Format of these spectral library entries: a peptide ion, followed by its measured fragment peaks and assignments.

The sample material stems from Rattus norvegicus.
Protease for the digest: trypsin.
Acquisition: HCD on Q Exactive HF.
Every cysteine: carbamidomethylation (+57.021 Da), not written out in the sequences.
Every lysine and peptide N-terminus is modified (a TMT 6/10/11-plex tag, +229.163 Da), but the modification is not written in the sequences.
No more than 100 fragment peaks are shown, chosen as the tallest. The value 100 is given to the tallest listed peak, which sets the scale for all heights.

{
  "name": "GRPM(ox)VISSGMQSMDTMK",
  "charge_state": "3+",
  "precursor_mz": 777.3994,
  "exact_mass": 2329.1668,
  "peak_list": [[101.072, 7, "immonium Q"], [104.053, 7, "immonium M"], [107.967, 3], [110.072, 8], [138.055, 6], [168.066, 4], [175.120, 3], [204.086, 5], [208.153, 2], [217.672, 4], [217.693, 4], [230.171, 24, "tag ion"], [248.181, 10], [262.153, 3], [304.293, 2], [334.726, 6], [376.276, 34, "y1"], [376.327, 2], [393.233, 2], [418.270, 2], [443.297, 4, "b2"], [505.317, 3], [507.318, 21, "y2"], [526.266, 4, "y7-H2O²⁺"], [533.814, 6], [537.304, 3, "b8²⁺"], [565.814, 8, "b9²⁺"], [585.341, 3], [599.339, 5], [599.835, 6], [607.852, 5], [608.365, 38, "y3"], [617.339, 3], [617.838, 3], [631.334, 9, "b10²⁺"], [639.855, 3], [649.372, 6], [662.863, 2], [663.366, 21], [665.350, 2], [675.419, 4], [675.919, 5], [681.367, 6], [692.887, 2], [695.365, 24, "b11²⁺"], [697.882, 4], [706.882, 13], [707.381, 13], [714.402, 3], [723.393, 39, "y4"], [724.884, 3], [727.427, 5], [729.878, 3, "b12-H2O²⁺"], [730.384, 4, "b12-H2O²⁺+i"], [738.878, 16, "b12²⁺"], [741.732, 3], [750.058, 8], [750.396, 21], [755.745, 8], [756.066, 100, "precursor-CH4SO³⁺"], [760.423, 3], [768.429, 5], [768.917, 4], [769.427, 5, "b5-NH3"], [771.395, 8, "precursor-H2O³⁺"], [772.909, 3], [795.405, 2, "b13-H2O²⁺"], [804.403, 4, "b13²⁺"], [818.457, 3], [829.538, 3], [829.917, 17], [854.431, 20, "y5"], [861.914, 9, "b14²⁺"], [862.414, 11, "b14²⁺+i"], [880.437, 3], [912.444, 3, "b15²⁺"], [923.459, 4, "y6-H2O"], [941.465, 33, "y6"], [943.456, 5], [1014.614, 2], [1047.528, 3], [1051.540, 2], [1052.516, 6], [1053.506, 3], [1054.531, 4], [1055.041, 8], [1057.522, 2], [1066.616, 4], [1069.528, 7, "y7"], [1085.657, 2], [1087.032, 5], [1087.537, 7], [1130.609, 3, "b9"], [1169.670, 2], [1197.661, 4, "b10-CH4SO"], [1257.597, 3, "y9"], [1261.651, 6, "b10"], [1344.628, 2, "y10"], [1396.729, 2], [1397.738, 3]]
}
Chance of being right: 0.99

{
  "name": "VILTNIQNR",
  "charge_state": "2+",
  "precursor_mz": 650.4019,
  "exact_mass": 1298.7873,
  "peak_list": [[101.071, 13, "immonium Q"], [102.056, 6], [110.072, 94], [112.088, 9, "immonium R-NH3"], [120.081, 9], [136.076, 12], [158.093, 7, "y1-NH3"], [173.150, 7], [175.119, 39, "y1"], [175.157, 5], [186.153, 4], [188.160, 8], [230.171, 100, "tag ion"], [248.181, 52], [272.136, 11, "y2-NH3"], [301.244, 26, "a1"], [304.288, 6], [315.260, 5], [329.239, 47, "b1"], [333.695, 10], [343.256, 6], [350.763, 5], [359.031, 7], [359.242, 6], [376.276, 46], [384.220, 7], [442.325, 19, "b2"], [475.347, 20], [476.952, 6], [477.283, 5, "y8-H2O²⁺"], [478.614, 4], [484.619, 7], [489.362, 10], [496.802, 7], [497.304, 18], [529.322, 13], [545.829, 5], [546.338, 4], [555.412, 12, "b3"], [572.357, 12], [573.353, 5], [590.371, 5], [591.374, 6], [595.364, 8], [595.870, 9], [617.422, 7], [619.365, 7], [619.856, 5], [628.394, 8], [633.367, 5], [636.389, 5], [636.887, 8], [637.389, 15], [641.395, 10, "precursor-H2O²⁺"], [641.893, 12, "precursor-NH3²⁺"], [643.391, 10], [644.373, 5], [645.388, 12], [645.890, 16], [646.389, 27], [654.380, 4], [656.460, 6, "b4"], [667.894, 9], [676.902, 6], [685.427, 4], [690.900, 7], [701.408, 5], [715.428, 5], [718.419, 4], [719.441, 4], [726.422, 18], [731.926, 6], [732.438, 6], [734.390, 5], [745.393, 13, "y6"], [757.439, 8], [770.501, 29, "b5"], [783.465, 6], [813.789, 7], [814.105, 4], [814.448, 10], [815.116, 5], [858.476, 19, "y7"], [883.582, 10, "b6"], [886.486, 9], [888.496, 7], [890.522, 5], [891.522, 6], [896.512, 6], [897.037, 6], [897.520, 10], [939.517, 5], [971.565, 41, "y8"], [1011.649, 6, "b7"], [1053.575, 4], [1055.591, 6], [1070.630, 12], [1125.676, 6, "b8"], [1141.661, 19], [1142.671, 36]]
}
Chance of being right: 0.99

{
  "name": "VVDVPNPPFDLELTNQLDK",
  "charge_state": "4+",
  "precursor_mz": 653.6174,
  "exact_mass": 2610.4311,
  "peak_list": [[101.071, 11, "immonium Q"], [102.056, 15, "immonium E"], [104.053, 44], [120.081, 47, "immonium F"], [132.077, 6], [133.043, 11], [136.076, 6], [144.102, 7], [159.092, 36], [167.081, 6], [175.119, 11], [183.150, 22], [197.128, 9], [211.145, 22], [212.103, 20], [217.133, 8], [230.171, 32, "tag ion"], [232.075, 6], [243.108, 6], [245.127, 8], [248.180, 5], [289.096, 11], [289.161, 8], [301.129, 11], [304.283, 9], [304.323, 6], [329.240, 7, "b1"], [342.183, 7, "int(PPF)"], [358.177, 24], [360.153, 7, "int(PFD)"], [367.688, 7], [374.171, 30], [375.724, 19], [376.202, 10], [376.276, 100, "y1"], [393.231, 6], [418.205, 7], [434.200, 9], [456.336, 7], [457.209, 21, "int(PPFD)"], [463.309, 60], [472.219, 23], [491.229, 5], [491.304, 79, "y2"], [501.289, 17], [507.313, 6], [513.779, 14], [523.348, 6], [531.286, 5], [533.282, 16], [536.305, 10], [540.300, 17], [542.293, 16], [543.336, 53, "b3"], [547.281, 13], [554.392, 6], [555.403, 6], [562.353, 7], [570.303, 9], [574.348, 14], [591.365, 42], [604.391, 38, "y3"], [605.382, 10], [614.373, 47], [625.465, 12], [642.405, 75, "b4"], [646.360, 20], [650.350, 34], [659.347, 15], [675.438, 6], [693.013, 6], [699.337, 19, "int(PPFDLE)"], [721.389, 38], [732.440, 8, "y4"], [745.413, 78], [751.399, 46], [752.390, 11], [774.376, 31], [793.425, 11], [812.417, 8], [822.439, 29, "y12-H2O²⁺"], [825.508, 5, "a6"], [834.464, 13], [846.480, 10, "y5"], [853.499, 60, "b6"], [873.441, 29], [876.452, 40], [879.968, 9, "y13²⁺"], [895.461, 6], [897.509, 23], [935.513, 7], [947.537, 5, "y6"], [948.514, 6], [986.526, 8], [998.546, 8], [1019.483, 5], [1026.552, 73, "y16-NH3²⁺"], [1083.580, 46, "y17-H2O²⁺"], [1139.607, 8], [1210.663, 11]]
}
Chance of being right: 0.99

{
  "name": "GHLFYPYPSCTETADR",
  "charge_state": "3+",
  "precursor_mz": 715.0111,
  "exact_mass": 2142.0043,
  "peak_list": [[101.071, 10], [107.967, 3], [110.072, 19, "immonium H"], [115.157, 3], [120.081, 47, "immonium F"], [133.043, 3, "immonium C(cam)"], [136.076, 41, "immonium Y"], [157.097, 5, "int(PS-CO)"], [158.092, 3, "y1-NH3"], [175.119, 32, "y1"], [182.082, 4], [185.092, 6, "int(PS)"], [212.629, 4, "b2²⁺"], [216.894, 12], [216.921, 5], [228.135, 4], [230.171, 27, "tag ion"], [233.129, 45, "int(YP-CO)"], [240.098, 4], [248.181, 31], [255.174, 3], [257.125, 3], [259.108, 3], [261.124, 16, "int(YP)"], [269.171, 21, "b3²⁺"], [276.135, 9], [279.134, 10], [292.130, 13], [293.112, 10], [300.172, 4], [309.177, 4], [310.140, 5], [328.708, 22], [342.706, 41, "b4²⁺"], [343.253, 3], [358.712, 5], [376.276, 14], [396.255, 4, "a2"], [404.195, 4], [410.238, 16], [421.174, 3], [423.249, 3], [424.246, 62], [424.739, 15], [450.254, 4], [462.232, 10, "y4"], [471.300, 5], [472.764, 10, "b6²⁺"], [473.330, 5], [487.309, 3], [505.324, 4], [509.342, 8, "a3"], [518.722, 26, "y9²⁺"], [519.820, 5], [537.336, 46, "b3"], [546.309, 5], [562.367, 12], [576.365, 30], [591.270, 4, "y5"], [600.249, 3, "y10²⁺"], [602.358, 4], [610.840, 3], [617.345, 25], [628.357, 3], [656.415, 8], [657.405, 4], [679.387, 3], [679.724, 4], [683.399, 5], [683.883, 4], [684.404, 61, "b4"], [687.431, 4], [688.408, 5], [692.323, 9, "y6"], [694.353, 3], [701.413, 4], [705.914, 11], [706.892, 6], [709.047, 4], [710.378, 6], [726.390, 4], [819.473, 16, "a5"], [844.476, 32], [846.469, 4], [847.468, 46, "b5"], [852.353, 11, "y7"], [939.386, 23, "y8"], [991.548, 9], [992.534, 4], [994.532, 4], [995.037, 6], [1018.424, 6, "y9-H2O"], [1036.438, 100, "y9"], [1079.587, 6, "a7"], [1107.575, 7, "b7"], [1119.611, 7], [1199.497, 10, "y10"], [1200.481, 6], [1272.672, 4], [1296.555, 28, "y11"]]
}
Chance of being right: 0.99

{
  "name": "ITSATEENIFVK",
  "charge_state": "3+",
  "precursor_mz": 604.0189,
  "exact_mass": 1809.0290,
  "peak_list": [[101.072, 16], [102.056, 22, "immonium E"], [104.053, 13], [110.072, 30], [120.081, 30, "immonium F"], [136.076, 18], [158.093, 7], [159.091, 12], [167.082, 5], [175.119, 38], [183.149, 9], [216.098, 5], [216.682, 5], [216.715, 34], [216.735, 10], [230.146, 5], [230.171, 71, "tag ion"], [244.092, 10], [248.181, 35], [288.202, 6], [304.306, 8], [305.162, 5], [317.202, 7], [343.254, 6, "b1"], [349.245, 5], [376.276, 89, "y1"], [377.235, 28], [407.729, 6], [421.237, 5], [447.313, 5], [458.270, 12], [462.328, 10], [463.308, 14], [466.921, 7], [473.255, 6], [475.345, 36, "y2"], [489.364, 22], [490.323, 100], [499.263, 37], [499.342, 5], [503.219, 7], [513.334, 9], [516.304, 8], [517.311, 8], [544.290, 22], [559.326, 5], [570.359, 8], [575.420, 12], [576.331, 6], [577.336, 13], [582.333, 5], [584.370, 6], [585.393, 5], [586.375, 10], [592.348, 6], [594.327, 6], [595.322, 8], [597.354, 12], [602.372, 18, "b4"], [613.821, 5], [622.413, 46, "y3"], [632.334, 8], [657.379, 25], [667.353, 6], [669.868, 5], [685.395, 10], [686.387, 6], [687.419, 10], [689.404, 21], [693.386, 6], [703.420, 15, "b5"], [725.879, 5, "y11-NH3²⁺"], [727.883, 9], [745.426, 7], [756.445, 7], [758.457, 5], [769.914, 5], [807.421, 6], [815.488, 19], [826.893, 8], [827.415, 10], [827.928, 19], [832.462, 16, "b6"], [841.484, 5], [842.477, 5], [843.475, 6], [884.527, 9], [885.514, 6], [936.477, 14], [961.499, 15, "b7"], [975.533, 6], [1031.576, 5], [1035.535, 6], [1047.585, 11], [1048.608, 18], [1049.589, 15], [1050.613, 13], [1051.595, 14], [1052.573, 5], [1075.548, 19, "b8"]]
}
Chance of being right: 0.99

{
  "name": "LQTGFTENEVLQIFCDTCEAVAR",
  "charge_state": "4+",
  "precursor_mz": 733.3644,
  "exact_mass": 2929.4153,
  "peak_list": [[101.072, 15, "immonium Q"], [102.055, 15, "immonium E"], [107.162, 4], [107.967, 13], [110.072, 9], [119.340, 5], [120.081, 100, "immonium F"], [122.964, 4], [133.043, 7, "immonium C(cam)"], [135.791, 4], [136.076, 9], [166.087, 24], [169.202, 4], [175.119, 13, "y1"], [199.181, 7], [214.154, 5], [227.177, 5], [230.170, 12, "tag ion"], [242.150, 18, "int(AVA)"], [244.093, 14], [246.156, 10, "y2"], [248.180, 7], [279.171, 18], [302.149, 5], [304.281, 11], [304.322, 10], [343.164, 9], [343.252, 7, "b1"], [345.226, 7, "y3"], [351.639, 5], [356.856, 5], [376.275, 30], [416.264, 10, "y4"], [430.248, 5], [459.278, 9], [471.315, 6, "b2"], [505.319, 10], [545.308, 14, "y5"], [552.302, 7], [571.342, 6], [572.360, 11, "b3"], [616.314, 11], [616.803, 9], [618.407, 8], [625.321, 26], [626.333, 6], [629.384, 22, "b4"], [693.165, 7], [705.338, 16, "y6"], [713.841, 29], [738.384, 8], [756.391, 12], [763.452, 10], [770.373, 33], [773.379, 7], [776.446, 20, "b5"], [777.439, 16], [778.457, 14], [806.382, 18, "y7"], [820.965, 13], [821.450, 6], [834.988, 8], [847.418, 11], [872.466, 9], [877.494, 16, "b6"], [889.951, 9], [890.461, 16], [903.955, 26], [921.408, 17, "y8"], [960.502, 17], [960.998, 23], [1006.537, 17, "b7"], [1007.555, 7], [1081.445, 28, "y9"], [1192.565, 12], [1228.502, 21, "y10"], [1249.619, 12, "b9"], [1308.660, 6], [1341.563, 7]]
}
Chance of being right: 0.99